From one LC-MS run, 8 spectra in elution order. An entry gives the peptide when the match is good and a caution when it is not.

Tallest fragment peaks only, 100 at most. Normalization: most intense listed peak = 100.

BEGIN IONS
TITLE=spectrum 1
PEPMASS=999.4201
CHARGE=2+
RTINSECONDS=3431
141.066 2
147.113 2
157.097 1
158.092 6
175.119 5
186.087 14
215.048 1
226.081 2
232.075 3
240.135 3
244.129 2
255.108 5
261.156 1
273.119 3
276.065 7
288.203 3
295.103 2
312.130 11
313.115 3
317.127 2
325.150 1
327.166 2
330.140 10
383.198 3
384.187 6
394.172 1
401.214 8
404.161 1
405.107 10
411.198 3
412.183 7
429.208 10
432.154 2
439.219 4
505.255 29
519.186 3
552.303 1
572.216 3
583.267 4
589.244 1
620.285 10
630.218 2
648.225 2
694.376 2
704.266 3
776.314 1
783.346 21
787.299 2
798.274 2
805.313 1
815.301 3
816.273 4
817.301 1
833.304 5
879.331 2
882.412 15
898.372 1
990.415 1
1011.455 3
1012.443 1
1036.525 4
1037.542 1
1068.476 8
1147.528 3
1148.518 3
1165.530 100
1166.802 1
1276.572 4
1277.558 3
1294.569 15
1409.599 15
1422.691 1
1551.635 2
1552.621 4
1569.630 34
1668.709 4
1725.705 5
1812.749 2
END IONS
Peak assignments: 175.119 -> y1 +R; 288.203 -> y2 +I; 505.255 -> y4 +GC[Carbamidomethyl]; 620.285 -> y5 +D; 783.346 -> y6 +Y; 882.412 -> y7 +V; 1011.455 -> y8 +E; 1068.476 -> y9 +G; 1165.530 -> y10 +P; 583.267 -> y10²⁺; 1294.569 -> y11 +E; 1409.599 -> y12 +D; 1569.630 -> y13 +C[Carbamidomethyl]; 1668.709 -> y14 +V; 1725.705 -> y15 +G; 1812.749 -> y16 +S; 186.087 -> b2 +NA; 273.119 -> b3 +S; 330.140 -> b4 +G; 429.208 -> b5 +V; 589.244 -> b6 +C[Carbamidomethyl]; 704.266 -> b7 +D; 833.304 -> b8 +E; 1147.528 -> y10-H2O; 1276.572 -> y11-H2O; 776.314 -> y13-H2O²⁺; 898.372 -> y16-NH3²⁺; 255.108 -> b3-H2O; 312.130 -> b4-H2O; 313.115 -> b4-NH3; 411.198 -> b5-H2O; 412.183 -> b5-NH3; 572.216 -> b6-NH3; 815.301 -> b8-H2O; 158.092 -> a2; 401.214 -> a5; 805.313 -> a8; 990.415 -> parent-H2O²⁺; 157.097 -> internal GV; 244.129 -> internal SGV; 276.065 -> internal C[Carbamidomethyl]D; 317.127 -> internal GVC[Carbamidomethyl]; 404.161 -> internal SGVC[Carbamidomethyl]; 405.107 -> internal C[Carbamidomethyl]DE; 432.154 -> internal GVC[Carbamidomethyl]D
ID: NASGVC[Carbamidomethyl]DEPGEVYDGC[Carbamidomethyl]IR
ID confidence: 0.99
Also possible: n/a
Modifications: carbamidomethylation on C6 and carbamidomethylation on C16; Elemental formula: C80H124N24O32S2; Calculated monoisotopic mass: 1996.8255 Da; Backbone bonds with an ion: 15 of 17; Taxon: Giardia intestinalis

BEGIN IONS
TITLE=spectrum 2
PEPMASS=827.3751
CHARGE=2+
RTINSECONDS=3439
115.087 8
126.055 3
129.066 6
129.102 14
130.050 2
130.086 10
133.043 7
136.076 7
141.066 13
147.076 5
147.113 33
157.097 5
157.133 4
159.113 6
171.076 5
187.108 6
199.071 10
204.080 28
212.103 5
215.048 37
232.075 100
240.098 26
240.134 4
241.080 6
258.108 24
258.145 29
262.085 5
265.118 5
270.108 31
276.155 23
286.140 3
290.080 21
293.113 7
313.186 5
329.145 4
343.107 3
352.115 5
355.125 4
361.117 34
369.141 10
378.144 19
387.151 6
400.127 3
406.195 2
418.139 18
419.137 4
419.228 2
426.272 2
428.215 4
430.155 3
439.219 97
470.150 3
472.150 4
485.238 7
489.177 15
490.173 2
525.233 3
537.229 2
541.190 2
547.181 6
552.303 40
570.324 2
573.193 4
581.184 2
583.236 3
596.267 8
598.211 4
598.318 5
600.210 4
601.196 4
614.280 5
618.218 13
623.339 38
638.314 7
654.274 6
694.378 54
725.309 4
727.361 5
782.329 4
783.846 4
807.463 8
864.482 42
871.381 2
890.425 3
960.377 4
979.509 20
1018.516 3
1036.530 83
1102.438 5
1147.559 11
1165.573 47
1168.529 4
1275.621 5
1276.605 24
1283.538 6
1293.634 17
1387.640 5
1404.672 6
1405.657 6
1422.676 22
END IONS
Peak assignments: 147.113 -> y1 +K; 276.155 -> y2 +E; 439.219 -> y3 +Y; 552.303 -> y4 +I; 623.339 -> y5 +A; 694.378 -> y6 +A; 807.463 -> y7 +I; 864.482 -> y8 +G; 979.509 -> y9 +D; 1036.530 -> y10 +G; 1165.573 -> y11 +E; 1293.634 -> y12 +Q; 1422.676 -> y13 +E; 232.075 -> b2 +AC[Carbamidomethyl]; 361.117 -> b3 +E; 489.177 -> b4 +Q; 618.218 -> b5 +E; 960.377 -> b9; 1102.438 -> b11 +AA; 129.102 -> y1-H2O; 130.086 -> y1-NH3; 258.145 -> y2-H2O; 1018.516 -> y10-H2O; 1147.559 -> y11-H2O; 1275.621 -> y12-H2O; 1276.605 -> y12-NH3; 638.314 -> y12-H2O²⁺; 1404.672 -> y13-H2O; 1405.657 -> y13-NH3; 343.107 -> b3-H2O; 472.150 -> b4-NH3; 600.210 -> b5-H2O; 601.196 -> b5-NH3; 204.080 -> a2; 240.098 -> internal EQ-H2O; 258.108 -> internal EQ; 262.085 -> internal C[Carbamidomethyl]E-CO; 265.118 -> internal YE-CO; 286.140 -> internal DGI; 290.080 -> internal C[Carbamidomethyl]E; 293.113 -> internal YE; 313.186 -> internal GIAA; 369.141 -> internal EQE-H2O; 387.151 -> internal EQE; 400.127 -> internal C[Carbamidomethyl]EQ-H2O; 406.195 -> internal IYE; 418.139 -> internal C[Carbamidomethyl]EQ; 419.228 -> internal AAIY; 430.155 -> internal QEGD; 547.181 -> internal C[Carbamidomethyl]EQE; 133.043 -> C(cam) immonium; 136.076 -> Y immonium
ID: AC[Carbamidomethyl]EQEGDGIAAIYEK
ID confidence: 0.65
Also possible: AC[Carbamidomethyl]EQEGDGLAAIYEK (0.35)
Leucine and isoleucine cannot be told apart here.

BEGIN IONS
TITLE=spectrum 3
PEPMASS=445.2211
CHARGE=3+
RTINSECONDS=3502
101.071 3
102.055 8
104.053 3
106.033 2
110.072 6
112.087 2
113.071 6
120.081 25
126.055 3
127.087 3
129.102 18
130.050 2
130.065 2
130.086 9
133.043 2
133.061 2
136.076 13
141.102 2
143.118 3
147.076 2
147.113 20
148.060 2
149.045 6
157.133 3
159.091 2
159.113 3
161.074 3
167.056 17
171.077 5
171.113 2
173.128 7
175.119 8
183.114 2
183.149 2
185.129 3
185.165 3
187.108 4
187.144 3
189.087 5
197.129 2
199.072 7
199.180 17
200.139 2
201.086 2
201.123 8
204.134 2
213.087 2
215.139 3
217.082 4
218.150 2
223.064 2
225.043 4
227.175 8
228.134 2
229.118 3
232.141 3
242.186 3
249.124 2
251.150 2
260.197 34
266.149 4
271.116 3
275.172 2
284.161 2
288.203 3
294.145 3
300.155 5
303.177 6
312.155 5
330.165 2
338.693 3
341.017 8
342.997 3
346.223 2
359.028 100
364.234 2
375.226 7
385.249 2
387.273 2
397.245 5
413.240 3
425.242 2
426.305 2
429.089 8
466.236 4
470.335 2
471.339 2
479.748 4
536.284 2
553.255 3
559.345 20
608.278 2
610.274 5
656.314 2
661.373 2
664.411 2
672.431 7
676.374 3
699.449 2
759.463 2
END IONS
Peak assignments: 147.113 -> y1 +K; 260.197 -> y2 +L; 375.226 -> y3 +D; 300.155 -> b3 +EGL; 413.240 -> b4 +L; 129.102 -> y1-H2O; 130.086 -> y1-NH3; 242.186 -> y2-H2O; 102.055 -> a1
ID: EGLLTTDNDDLK
ID confidence: 0.90
Also possible: n/a
Modifications: none; Elemental formula: C55H92N14O24; Calculated monoisotopic mass: 1332.6409 Da; Backbone bonds with an ion: 5 of 11; Taxon: Giardia intestinalis

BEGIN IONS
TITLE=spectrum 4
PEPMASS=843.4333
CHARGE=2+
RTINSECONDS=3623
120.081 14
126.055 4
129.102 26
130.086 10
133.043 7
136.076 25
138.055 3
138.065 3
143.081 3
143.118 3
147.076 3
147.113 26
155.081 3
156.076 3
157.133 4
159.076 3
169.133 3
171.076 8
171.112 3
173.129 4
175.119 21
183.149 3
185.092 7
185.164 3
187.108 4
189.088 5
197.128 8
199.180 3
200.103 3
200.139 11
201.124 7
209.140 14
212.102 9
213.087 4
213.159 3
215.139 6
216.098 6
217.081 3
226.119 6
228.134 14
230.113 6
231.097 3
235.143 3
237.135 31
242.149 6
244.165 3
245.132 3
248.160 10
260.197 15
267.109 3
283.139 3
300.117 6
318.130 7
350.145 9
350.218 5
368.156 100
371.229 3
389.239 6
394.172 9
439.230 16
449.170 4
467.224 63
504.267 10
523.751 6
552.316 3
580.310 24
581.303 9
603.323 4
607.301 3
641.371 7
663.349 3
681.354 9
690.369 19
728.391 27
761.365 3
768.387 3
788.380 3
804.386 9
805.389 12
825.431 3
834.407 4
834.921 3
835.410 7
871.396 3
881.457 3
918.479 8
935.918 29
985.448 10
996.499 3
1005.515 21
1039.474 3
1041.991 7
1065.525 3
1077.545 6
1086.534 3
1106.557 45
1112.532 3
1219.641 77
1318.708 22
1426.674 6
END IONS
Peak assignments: 147.113 -> y1 +K; 260.197 -> y2 +I; 389.239 -> y3 +E; 504.267 -> y4 +D; 690.369 -> y6 +SV; 805.389 -> y7 +D; 918.479 -> y8 +L; 1005.515 -> y9 +S; 1106.557 -> y10 +T; 1219.641 -> y11 +I; 1318.708 -> y12 +V; 728.391 -> y13²⁺ +H; 231.097 -> b2 +TE; 368.156 -> b3 +H; 467.224 -> b4 +V; 580.310 -> b5 +I; 681.354 -> b6 +T; 768.387 -> b7 +S; 996.499 -> b9 +LD; 1426.674 -> b13; 129.102 -> y1-H2O; 130.086 -> y1-NH3; 371.229 -> y3-H2O; 213.087 -> b2-H2O; 350.145 -> b3-H2O; 663.349 -> b6-H2O; 1065.525 -> b10-H2O; 761.365 -> b14-H2O²⁺; 439.230 -> a4; 552.316 -> a5; 834.921 -> parent-NH3²⁺; 171.076 -> internal TS-H2O; 173.129 -> internal SL-CO; 185.164 -> internal VI-CO; 187.108 -> internal SV; 189.088 -> internal TS; 197.128 -> internal IT-H2O; 201.124 -> internal SL; 209.140 -> internal HV-CO; 213.159 -> internal VI; 215.139 -> internal IT; 237.135 -> internal HV; 267.109 -> internal EH; 350.218 -> internal HVI
ID: TEHVITSLDSVDEIK
ID confidence: 0.99
Also possible: n/a
Modifications: none; Elemental formula: C72H120N18O28; Calculated monoisotopic mass: 1684.8519 Da; Backbone bonds with an ion: 12 of 14; Taxon: Giardia intestinalis

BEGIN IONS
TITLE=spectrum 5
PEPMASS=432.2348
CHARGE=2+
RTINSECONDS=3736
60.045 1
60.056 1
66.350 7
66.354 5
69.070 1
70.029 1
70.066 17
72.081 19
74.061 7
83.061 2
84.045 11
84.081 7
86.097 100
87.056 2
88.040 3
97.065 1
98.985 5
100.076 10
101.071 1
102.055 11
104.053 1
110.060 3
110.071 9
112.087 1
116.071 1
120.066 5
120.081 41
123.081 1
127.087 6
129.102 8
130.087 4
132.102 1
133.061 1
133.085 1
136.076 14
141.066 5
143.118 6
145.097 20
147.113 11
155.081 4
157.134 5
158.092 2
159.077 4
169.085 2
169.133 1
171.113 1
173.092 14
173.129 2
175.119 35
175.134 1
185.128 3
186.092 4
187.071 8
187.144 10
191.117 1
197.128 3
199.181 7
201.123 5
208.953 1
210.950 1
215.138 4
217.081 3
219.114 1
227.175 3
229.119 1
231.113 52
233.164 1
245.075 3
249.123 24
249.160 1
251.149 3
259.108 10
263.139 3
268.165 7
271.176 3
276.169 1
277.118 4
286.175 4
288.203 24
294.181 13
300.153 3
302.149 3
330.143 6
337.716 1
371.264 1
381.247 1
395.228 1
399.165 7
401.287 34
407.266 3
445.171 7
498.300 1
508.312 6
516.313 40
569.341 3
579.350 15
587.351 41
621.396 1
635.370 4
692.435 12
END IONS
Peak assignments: 175.119 -> y1 +R; 288.203 -> y2 +I; 401.287 -> y3 +L; 516.313 -> y4 +D; 587.351 -> y5 +A; 294.181 -> y5²⁺; 277.118 -> b2 +EF; 158.092 -> y1-NH3; 271.176 -> y2-NH3; 498.300 -> y4-H2O; 569.341 -> y5-H2O; 259.108 -> b2-H2O; 330.143 -> b3-H2O; 445.171 -> b4-H2O; 102.055 -> a1; 249.123 -> a2; 159.077 -> internal AD-CO; 187.071 -> internal AD; 191.117 -> internal FA-CO; 199.181 -> internal LI-CO; 201.123 -> internal DL-CO; 219.114 -> internal FA; 227.175 -> internal LI; 229.119 -> internal DL; 300.153 -> internal ADL; 84.045 -> E-H2O immonium; 86.097 -> L/I immonium; 88.040 -> D immonium; 112.087 -> R-NH3 immonium; 120.081 -> F immonium
ID: EFADLIR
ID confidence: 0.65
Also possible: EFADLLR (0.30)
Leucine and isoleucine cannot be told apart here.
Probable second peptide in the scan: ATLATIFK, 2+, precursor 432.76. Ions: 147.113 -> y1; 173.092 -> b2; 286.175 -> b3; 407.266 -> y3; 508.312 -> y4; 579.350 -> y5; 692.435 -> y6

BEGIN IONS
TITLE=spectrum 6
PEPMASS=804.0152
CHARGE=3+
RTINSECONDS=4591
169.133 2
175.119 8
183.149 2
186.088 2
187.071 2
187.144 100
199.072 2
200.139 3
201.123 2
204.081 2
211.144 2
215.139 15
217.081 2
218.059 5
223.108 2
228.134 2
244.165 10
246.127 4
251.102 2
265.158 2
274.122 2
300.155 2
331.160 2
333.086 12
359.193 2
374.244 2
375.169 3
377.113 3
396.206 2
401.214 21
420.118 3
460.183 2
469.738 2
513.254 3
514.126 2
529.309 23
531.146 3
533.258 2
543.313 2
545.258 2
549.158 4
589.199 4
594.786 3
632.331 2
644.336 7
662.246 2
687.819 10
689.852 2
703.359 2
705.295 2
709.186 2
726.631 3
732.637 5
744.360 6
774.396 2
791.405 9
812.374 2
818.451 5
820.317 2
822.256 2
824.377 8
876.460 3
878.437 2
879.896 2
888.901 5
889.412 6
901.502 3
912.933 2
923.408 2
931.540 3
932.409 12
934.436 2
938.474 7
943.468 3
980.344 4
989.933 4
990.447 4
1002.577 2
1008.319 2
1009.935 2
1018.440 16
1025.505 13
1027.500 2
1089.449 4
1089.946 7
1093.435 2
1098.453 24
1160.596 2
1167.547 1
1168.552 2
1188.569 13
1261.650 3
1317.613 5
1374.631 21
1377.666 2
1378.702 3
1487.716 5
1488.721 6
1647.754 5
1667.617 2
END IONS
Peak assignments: 175.119 -> y1 +R; 401.214 -> y3 +PE; 529.309 -> y4 +K; 265.158 -> y4²⁺; 644.336 -> y5 +D; 791.405 -> y6 +F; 396.206 -> y6²⁺; 938.474 -> y7 +F; 469.738 -> y7²⁺; 1025.505 -> y8 +S; 513.254 -> y8²⁺; 1188.569 -> y9 +Y; 594.786 -> y9²⁺; 1317.613 -> y10 +E; 1374.631 -> y11 +G; 687.819 -> y11²⁺; 1487.716 -> y12 +L; 744.360 -> y12²⁺; 1647.754 -> y13 +C[Carbamidomethyl]; 824.377 -> y13²⁺; 888.901 -> y14²⁺ +E; 932.409 -> y15²⁺ +S; 989.933 -> y16²⁺ +D; 1018.440 -> y17²⁺ +G; 1098.453 -> y18²⁺ +C[Carbamidomethyl]; 732.637 -> y18³⁺; 215.139 -> b2 +TI; 375.169 -> b3 +C[Carbamidomethyl]; 1093.435 -> b10; 879.896 -> y14-H2O²⁺; 923.408 -> y15-H2O²⁺; 1089.449 -> y18-H2O²⁺; 1089.946 -> y18-NH3²⁺; 187.144 -> a2; 187.071 -> internal GE; 199.072 -> internal SE-H2O; 217.081 -> internal SE; 218.059 -> internal C[Carbamidomethyl]G; 223.108 -> internal YS-CO; 246.127 -> internal IC[Carbamidomethyl]-CO; 251.102 -> internal YS; 274.122 -> internal IC[Carbamidomethyl]; 300.155 -> internal LGE; 333.086 -> internal C[Carbamidomethyl]GD; 377.113 -> internal SEC[Carbamidomethyl]; 420.118 -> internal C[Carbamidomethyl]GDS; 460.183 -> internal EC[Carbamidomethyl]LG; 1488.721 -> y12 M+1
ID: TIC[Carbamidomethyl]GDSEC[Carbamidomethyl]LGEYSFFDKPER
ID confidence: 0.99
Also possible: n/a
Modifications: carbamidomethylation on C3 and carbamidomethylation on C8; Elemental formula: C103H152N26O37S2; Calculated monoisotopic mass: 2409.0253 Da; Backbone bonds with an ion: 17 of 19; Taxon: Giardia intestinalis

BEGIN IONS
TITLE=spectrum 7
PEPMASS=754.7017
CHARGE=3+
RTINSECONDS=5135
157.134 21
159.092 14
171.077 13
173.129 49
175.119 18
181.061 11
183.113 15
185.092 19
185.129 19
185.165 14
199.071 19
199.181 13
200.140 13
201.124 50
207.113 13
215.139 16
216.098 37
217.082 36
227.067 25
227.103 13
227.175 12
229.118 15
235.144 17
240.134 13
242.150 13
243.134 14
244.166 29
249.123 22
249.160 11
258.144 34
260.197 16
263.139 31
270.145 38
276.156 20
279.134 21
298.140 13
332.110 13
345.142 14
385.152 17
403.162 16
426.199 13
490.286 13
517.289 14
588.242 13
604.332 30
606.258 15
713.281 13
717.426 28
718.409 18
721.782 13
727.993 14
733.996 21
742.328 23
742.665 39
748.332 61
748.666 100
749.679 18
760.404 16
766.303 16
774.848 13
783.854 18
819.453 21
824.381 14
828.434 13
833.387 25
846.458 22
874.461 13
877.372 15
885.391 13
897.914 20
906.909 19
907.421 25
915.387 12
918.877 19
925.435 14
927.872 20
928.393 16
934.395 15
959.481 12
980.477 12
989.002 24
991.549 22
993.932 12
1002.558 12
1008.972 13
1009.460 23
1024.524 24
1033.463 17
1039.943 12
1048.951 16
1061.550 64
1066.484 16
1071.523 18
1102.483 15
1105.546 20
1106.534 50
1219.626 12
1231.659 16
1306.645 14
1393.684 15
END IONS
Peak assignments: 260.197 -> y2 +IK; 604.332 -> y5 +SEQ; 717.426 -> y6 +L; 846.458 -> y7 +E; 1061.550 -> y9 +SQ; 1231.659 -> y11 +AV; 606.258 -> b5; 1102.483 -> b10; 588.242 -> b5-H2O; 249.123 -> a2
ID: EFTNNPEAQAVSQELSEQIK
ID confidence: 0.90
Also possible: n/a
Modifications: none; Elemental formula: C96H152N26O37; Calculated monoisotopic mass: 2261.0812 Da; Backbone bonds with an ion: 8 of 19; Taxon: Giardia intestinalis

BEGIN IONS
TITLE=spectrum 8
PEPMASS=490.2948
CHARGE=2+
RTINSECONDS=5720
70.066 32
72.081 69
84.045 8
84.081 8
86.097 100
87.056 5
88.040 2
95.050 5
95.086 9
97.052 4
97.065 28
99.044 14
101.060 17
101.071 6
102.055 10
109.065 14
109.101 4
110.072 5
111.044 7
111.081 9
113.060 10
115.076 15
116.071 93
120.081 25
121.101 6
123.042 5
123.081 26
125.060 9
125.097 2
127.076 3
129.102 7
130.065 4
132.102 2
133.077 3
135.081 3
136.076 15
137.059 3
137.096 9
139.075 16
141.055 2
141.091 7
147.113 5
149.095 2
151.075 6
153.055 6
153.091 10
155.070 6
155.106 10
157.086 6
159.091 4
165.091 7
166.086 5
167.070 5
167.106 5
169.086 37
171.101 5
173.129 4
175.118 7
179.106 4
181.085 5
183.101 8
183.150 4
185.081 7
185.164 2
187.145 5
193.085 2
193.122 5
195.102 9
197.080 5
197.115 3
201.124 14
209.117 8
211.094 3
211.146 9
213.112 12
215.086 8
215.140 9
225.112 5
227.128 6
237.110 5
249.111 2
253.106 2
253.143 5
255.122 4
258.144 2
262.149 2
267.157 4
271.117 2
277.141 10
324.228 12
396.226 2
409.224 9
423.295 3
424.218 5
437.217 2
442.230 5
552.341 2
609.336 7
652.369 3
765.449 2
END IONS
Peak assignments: 116.071 -> y1 +P; 215.140 -> y2 +V; 442.230 -> b5; 652.369 -> b7 +PL; 765.449 -> b8 +L; 423.295 -> y4-H2O; 424.218 -> b5-H2O; 102.055 -> a1; 201.124 -> a2; 258.144 -> a3; 324.228 -> internal PLL; 70.066 -> P immonium; 72.081 -> V immonium; 84.045 -> E-H2O immonium; 86.097 -> L/I immonium
ID: EVGGVPLLVP
ID confidence: 0.90
Also possible: n/a
Modifications: none; Elemental formula: C46H78N10O13; Calculated monoisotopic mass: 978.5750 Da; Backbone bonds with an ion: 4 of 9; Taxon: Giardia intestinalis

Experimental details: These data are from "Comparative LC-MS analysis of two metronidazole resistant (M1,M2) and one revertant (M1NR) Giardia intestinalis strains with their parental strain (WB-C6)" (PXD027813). Species of origin: Giardia lamblia ATCC 50803. Recorded for this sample: material: trophozoite cells; medium: TYI-S-33; strain: WB-C6; genotype: parental, metronidazole sensitive. Protease: trypsin. The instrument was Q Exactive Plus, and the fragmentation method was HCD.